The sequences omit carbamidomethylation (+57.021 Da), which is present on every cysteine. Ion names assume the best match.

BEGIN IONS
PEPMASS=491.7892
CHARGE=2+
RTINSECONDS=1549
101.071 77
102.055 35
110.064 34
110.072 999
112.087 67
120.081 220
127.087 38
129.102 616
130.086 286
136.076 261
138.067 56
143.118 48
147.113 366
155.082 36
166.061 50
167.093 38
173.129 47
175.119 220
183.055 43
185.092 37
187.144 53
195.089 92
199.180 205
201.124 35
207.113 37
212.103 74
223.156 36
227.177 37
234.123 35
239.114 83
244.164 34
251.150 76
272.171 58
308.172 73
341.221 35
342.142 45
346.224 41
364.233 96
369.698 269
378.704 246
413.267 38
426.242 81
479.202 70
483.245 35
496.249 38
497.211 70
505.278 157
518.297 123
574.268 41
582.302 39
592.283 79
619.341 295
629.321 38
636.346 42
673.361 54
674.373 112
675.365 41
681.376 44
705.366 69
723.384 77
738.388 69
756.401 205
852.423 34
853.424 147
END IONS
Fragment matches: 110.072 (immonium H), 129.102 (y1-H2O), 130.086 (y1-NH3), 147.113 (y1), 173.129 (int. SL-CO), 199.180 (a2), 201.124 (int. SL), 223.156 (int. LH-CO), 227.177 (b2), 239.114 (int. HT), 251.150 (int. LH), 346.224 (b3-H2O), 364.233 (b3), 369.698 (y7-H2O(2+)), 378.704 (y7(2+)), 426.242 (y8-H2O(2+)), 518.297 (y5), 619.341 (y6), 636.346 (b6), 705.366 (b7-H2O), 723.384 (b7), 738.388 (y7-H2O), 756.401 (y7)
Plausible peptides:
#1 LLHTGNSLK 0.50
#2 LLHTGNSIK 0.50
I/L variants: identical fragment masses.
Observed mass: 981.564 Da

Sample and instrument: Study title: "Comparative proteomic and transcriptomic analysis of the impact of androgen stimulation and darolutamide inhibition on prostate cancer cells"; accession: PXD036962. Taxon: Homo sapiens. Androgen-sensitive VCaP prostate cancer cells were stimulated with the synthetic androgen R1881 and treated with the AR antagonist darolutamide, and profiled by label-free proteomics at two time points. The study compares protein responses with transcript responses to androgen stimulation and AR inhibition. Experimental condition: strain: VCaP; material: prostate cancer cell line. The proteins were cleaved with trypsin. Mass spectrometer: Q Exactive Plus. Fragmentation method: HCD.